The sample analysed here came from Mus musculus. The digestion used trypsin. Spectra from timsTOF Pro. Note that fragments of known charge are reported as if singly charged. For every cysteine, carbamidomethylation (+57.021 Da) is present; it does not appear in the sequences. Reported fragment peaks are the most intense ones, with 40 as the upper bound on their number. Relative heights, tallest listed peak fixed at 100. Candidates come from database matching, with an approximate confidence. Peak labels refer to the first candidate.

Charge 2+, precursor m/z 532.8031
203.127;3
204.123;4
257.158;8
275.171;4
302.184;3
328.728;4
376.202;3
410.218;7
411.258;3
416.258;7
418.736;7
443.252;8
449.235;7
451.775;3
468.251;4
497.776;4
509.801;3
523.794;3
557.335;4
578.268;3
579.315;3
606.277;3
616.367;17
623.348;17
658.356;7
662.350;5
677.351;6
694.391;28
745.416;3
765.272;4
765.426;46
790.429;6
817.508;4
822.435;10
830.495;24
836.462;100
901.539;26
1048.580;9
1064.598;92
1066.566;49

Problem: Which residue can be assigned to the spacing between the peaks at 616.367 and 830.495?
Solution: Difference 214.128, in line with lysine (K) with hydroxyisobutyrylation (residue mass 214.132).

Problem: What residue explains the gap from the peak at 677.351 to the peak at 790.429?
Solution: The residue matching the gap of 113.078 is leucine or isoleucine (L/I), residue mass 113.084.

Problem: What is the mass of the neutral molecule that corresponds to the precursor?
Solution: Neutral mass: 1063.592 Da; formula: (m/z − 1.00728) × 2.

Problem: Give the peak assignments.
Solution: y2 +QK (275.171) | y5 +EVL (616.367) | y6 +K[hydroxyisobutyryl] (830.495) | y7 +A (901.539) | b3 +YAK[hydroxyisobutyryl] (449.235) | b5 +EV (677.351) | b6 +L (790.429) | y2-H2O (257.158) | p-H2O^2+ (523.794) | p (1064.598)

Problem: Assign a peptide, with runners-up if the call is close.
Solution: YAK[hydroxyisobutyryl]EVLQK
P(correct): 0.90
Close rivals: none found

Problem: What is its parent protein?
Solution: DNA-directed RNA polymerase II subunit RPB2 (Polr2b, Q8CFI7), residues 338 to 345.

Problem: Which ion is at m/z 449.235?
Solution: m/z 449.235 corresponds to b3, i.e. the first 3 residues (YAK), charge 1+.

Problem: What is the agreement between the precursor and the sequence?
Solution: Since the calculated m/z is 532.8030, the error works out to +0.3 ppm.